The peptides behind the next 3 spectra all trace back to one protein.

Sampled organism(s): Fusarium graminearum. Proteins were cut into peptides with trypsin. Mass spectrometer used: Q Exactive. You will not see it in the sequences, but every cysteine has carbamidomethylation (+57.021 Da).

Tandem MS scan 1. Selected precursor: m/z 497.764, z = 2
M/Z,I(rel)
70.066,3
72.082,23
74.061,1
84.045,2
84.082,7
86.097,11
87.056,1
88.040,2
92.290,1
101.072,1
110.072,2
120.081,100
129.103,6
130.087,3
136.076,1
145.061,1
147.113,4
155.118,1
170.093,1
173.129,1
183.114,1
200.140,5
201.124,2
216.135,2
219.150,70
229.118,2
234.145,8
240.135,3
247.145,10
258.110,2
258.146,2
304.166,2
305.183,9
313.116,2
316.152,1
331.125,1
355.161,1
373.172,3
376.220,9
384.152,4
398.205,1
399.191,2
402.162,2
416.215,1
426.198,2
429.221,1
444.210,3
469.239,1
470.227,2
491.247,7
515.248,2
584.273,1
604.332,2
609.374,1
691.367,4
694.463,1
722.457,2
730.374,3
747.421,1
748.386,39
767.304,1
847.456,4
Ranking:
  FVGSIDAASK: 99%
Fragment assignments:
72.082: imm. V
84.082: imm. K-NH3
86.097: imm. L/I
88.040: imm. D
120.081: imm. F
129.103: y1-H2O
130.087: y1-NH3
145.061: int(GS)
147.113: y1
173.129: int(SI-CO)
183.114: int(SI-H2O)
201.124: int(SI)
216.135: y2-H2O
219.150: a2
229.118: int(ID)
234.145: y2
240.135: int(GSI-H2O)
247.145: b2
258.110: int(DAA)
258.146: int(GSI)
304.166: b3
305.183: y3
316.152: int(SID)
373.172: int(GSID)
376.220: y4
491.247: y5
604.332: y6
691.367: y7
730.374: y8-H2O
748.386: y8
847.456: y9

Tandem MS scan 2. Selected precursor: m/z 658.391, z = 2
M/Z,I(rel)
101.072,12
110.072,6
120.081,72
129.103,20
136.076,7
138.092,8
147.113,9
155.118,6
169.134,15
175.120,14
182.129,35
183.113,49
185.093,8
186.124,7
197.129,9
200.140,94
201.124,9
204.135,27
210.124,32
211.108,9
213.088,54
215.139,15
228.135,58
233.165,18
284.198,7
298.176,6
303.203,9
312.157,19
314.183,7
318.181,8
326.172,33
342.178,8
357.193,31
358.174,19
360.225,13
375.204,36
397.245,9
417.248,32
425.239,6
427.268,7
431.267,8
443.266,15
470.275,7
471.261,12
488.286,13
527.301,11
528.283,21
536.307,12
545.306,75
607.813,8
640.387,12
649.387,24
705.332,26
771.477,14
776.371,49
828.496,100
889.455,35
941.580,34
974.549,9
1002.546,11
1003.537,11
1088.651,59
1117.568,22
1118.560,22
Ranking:
  QVFIGIIGAGGVGK: 99%
Fragment assignments:
101.072: a1
120.081: imm. F
129.103: y1-H2O
147.113: y1
186.124: y2-H2O
200.140: a2
204.135: y2
210.124: b2-H2O
211.108: b2-NH3
228.135: b2
284.198: int(IGI)
303.203: y3
318.181: int(FIG)
357.193: b3-H2O
358.174: b3-NH3
360.225: y4
375.204: b3
417.248: y5
431.267: int(FIGI)
470.275: b4-H2O
471.261: b4-NH3
488.286: b4
527.301: b5-H2O
528.283: b5-NH3
545.306: b5
640.387: b6-H2O
649.387: p-H2O^2
771.477: b7
828.496: b8
941.580: y11
1088.651: y12
Looks chimeric with: VPDILASWQER [z=2] - y1 175.120, b2 197.129, b3 312.157, b4 425.239, y5 705.332, y6 776.371, y7 889.455, y8 1002.546, y9 1117.568

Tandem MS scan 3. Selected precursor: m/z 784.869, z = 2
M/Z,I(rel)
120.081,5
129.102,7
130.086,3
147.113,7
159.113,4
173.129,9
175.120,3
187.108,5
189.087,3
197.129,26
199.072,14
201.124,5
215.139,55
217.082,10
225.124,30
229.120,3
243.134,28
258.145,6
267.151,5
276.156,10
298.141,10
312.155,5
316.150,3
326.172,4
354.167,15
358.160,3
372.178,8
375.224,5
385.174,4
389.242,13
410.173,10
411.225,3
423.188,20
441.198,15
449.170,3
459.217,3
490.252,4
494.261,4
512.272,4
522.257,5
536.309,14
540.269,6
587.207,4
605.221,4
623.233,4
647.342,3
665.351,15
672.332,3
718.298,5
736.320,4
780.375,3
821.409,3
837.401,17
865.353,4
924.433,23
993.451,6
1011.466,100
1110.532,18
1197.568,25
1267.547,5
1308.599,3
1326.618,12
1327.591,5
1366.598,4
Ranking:
  ELESVSSGDEFLEK: 99%
Fragment assignments:
120.081: imm. F
129.102: y1-H2O
130.086: y1-NH3
147.113: y1
159.113: int(SV-CO)
187.108: int(SV)
189.087: int(ES-CO)
199.072: int(ES-H2O)
215.139: a2
217.082: int(ES)
225.124: b2-H2O
243.134: b2
258.145: y2-H2O
276.156: y2
298.141: int(ESV-H2O)
316.150: int(ESV)
354.167: b3-H2O
372.178: b3
389.242: y3
441.198: b4-H2O
449.170: int(GDEF)
536.309: y4
540.269: b5-H2O
647.342: y5-H2O
665.351: y5
780.375: y6
837.401: y7
924.433: y8
993.451: y9-H2O
1011.466: y9
1110.532: y10
1197.568: y11
1308.599: y12-H2O
1326.618: y12

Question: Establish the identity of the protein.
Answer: Homoserine dehydrogenase (FUG_LOCUS306119, A0A2H3GQH8, Gibberella zeae).

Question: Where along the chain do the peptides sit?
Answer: QVFIGIIGAGGVGK (6-19), ELESVSSGDEFLEK (254-267), FVGSIDAASK (291-300).

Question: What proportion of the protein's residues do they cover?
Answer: Covered residues: 38/365 (10%).